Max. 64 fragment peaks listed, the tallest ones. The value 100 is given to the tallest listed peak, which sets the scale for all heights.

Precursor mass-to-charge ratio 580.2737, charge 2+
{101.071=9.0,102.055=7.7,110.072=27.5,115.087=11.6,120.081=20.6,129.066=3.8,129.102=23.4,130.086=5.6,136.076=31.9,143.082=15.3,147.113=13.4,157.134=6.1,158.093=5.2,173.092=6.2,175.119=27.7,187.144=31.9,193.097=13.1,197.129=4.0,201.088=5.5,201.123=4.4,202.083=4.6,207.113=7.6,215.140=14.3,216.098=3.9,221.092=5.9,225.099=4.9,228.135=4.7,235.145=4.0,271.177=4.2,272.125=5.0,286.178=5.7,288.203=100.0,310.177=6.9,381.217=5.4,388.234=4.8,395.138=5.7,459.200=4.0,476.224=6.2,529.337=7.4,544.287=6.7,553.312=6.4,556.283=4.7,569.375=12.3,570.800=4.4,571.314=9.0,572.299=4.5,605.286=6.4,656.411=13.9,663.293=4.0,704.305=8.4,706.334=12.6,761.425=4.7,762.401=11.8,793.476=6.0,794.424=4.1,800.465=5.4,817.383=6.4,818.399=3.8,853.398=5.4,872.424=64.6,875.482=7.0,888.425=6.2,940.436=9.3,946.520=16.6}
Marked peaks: y1 +K at 147.113; y2 +Y at 310.177; y3 +A at 381.217; y4 +Y at 544.287; y5 +C[Carbamidomethyl] at 704.305; y6 +L at 817.383; y7 +A at 888.425; b2 +AA at 143.082; b3 +E at 272.125; y1-H2O at 129.102; y1-NH3 at 130.086; a2 at 115.087; imm. E at 102.055; imm. Y at 136.076
ID: AAEALC[Carbamidomethyl]YAYK [confident]
Chemical formula: C52H78N12O16S; Calculated monoisotopic mass: 1158.5379 Da; Precursor mass error: -4.4 ppm; Explained intensity: 21%; Backbone bonds with an ion: 8 of 9; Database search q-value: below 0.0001; Order not fixed by the main ion series: none

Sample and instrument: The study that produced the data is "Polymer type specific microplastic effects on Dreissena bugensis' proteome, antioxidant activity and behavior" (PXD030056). Taxon: Dreissena rostriformis bugensis. Sample conditions: material: digestive gland. Proteins were digested with trypsin. Analysis was carried out on Q Exactive HF-X.